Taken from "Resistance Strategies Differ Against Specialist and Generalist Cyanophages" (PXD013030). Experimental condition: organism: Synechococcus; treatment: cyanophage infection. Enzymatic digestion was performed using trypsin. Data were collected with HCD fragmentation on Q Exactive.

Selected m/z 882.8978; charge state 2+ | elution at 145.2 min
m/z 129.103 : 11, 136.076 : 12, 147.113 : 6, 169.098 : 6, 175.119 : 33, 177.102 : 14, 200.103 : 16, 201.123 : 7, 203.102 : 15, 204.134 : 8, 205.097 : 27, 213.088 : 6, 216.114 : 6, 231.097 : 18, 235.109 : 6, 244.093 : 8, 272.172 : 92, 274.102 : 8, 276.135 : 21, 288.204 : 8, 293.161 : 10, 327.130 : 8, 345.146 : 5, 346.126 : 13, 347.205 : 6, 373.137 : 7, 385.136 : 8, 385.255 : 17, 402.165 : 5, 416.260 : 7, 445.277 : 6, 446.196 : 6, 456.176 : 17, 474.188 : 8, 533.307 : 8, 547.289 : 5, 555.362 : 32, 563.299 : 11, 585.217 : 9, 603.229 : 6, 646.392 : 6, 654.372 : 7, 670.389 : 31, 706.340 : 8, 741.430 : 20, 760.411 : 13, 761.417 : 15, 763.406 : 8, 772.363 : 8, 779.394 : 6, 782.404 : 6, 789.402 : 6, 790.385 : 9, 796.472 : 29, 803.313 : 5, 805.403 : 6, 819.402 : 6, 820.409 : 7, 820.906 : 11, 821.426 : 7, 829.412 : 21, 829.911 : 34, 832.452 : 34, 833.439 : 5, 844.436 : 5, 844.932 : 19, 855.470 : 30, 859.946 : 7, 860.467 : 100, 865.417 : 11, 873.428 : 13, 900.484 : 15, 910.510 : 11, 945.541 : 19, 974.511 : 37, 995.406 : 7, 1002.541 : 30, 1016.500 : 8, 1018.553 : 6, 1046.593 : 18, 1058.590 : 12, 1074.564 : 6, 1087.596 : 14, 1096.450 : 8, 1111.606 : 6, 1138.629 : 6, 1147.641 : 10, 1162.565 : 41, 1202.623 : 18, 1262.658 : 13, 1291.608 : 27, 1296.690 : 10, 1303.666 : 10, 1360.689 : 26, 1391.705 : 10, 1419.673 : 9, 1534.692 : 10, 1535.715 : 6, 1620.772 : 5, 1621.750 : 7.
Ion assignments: y1 at 175.12; a2 at 203.10; b2-H2O at 213.09; b2 at 231.10; internal DGA at 244.09; y2 at 272.17; b3 at 346.13; internal EDGA at 373.14; b4-H2O at 385.14; y3 at 385.26; b5-H2O at 456.18; b5 at 474.19; y5 at 555.36; b6-H2O at 585.22; b6 at 603.23; y6 at 670.39; y7 at 741.43; y8 at 855.47; y9 at 1002.54; y10 at 1162.57; y11 at 1291.61; y13 at 1419.67; y14 at 1534.69
Sequence: TEDGAEC[Carbamidomethyl]FNAN[Deamidated]GLIPR [firm, 99%]
Modified residues: carbamidomethylation on C7 and deamidation on N11
Theoretical neutral mass: 1763.7785 Da
Precursor mass error: +1.5 ppm
Precursor neutral mass: 1763.781 Da
Residues the ladder does not order: T1-E2, G4-A5, G12-L13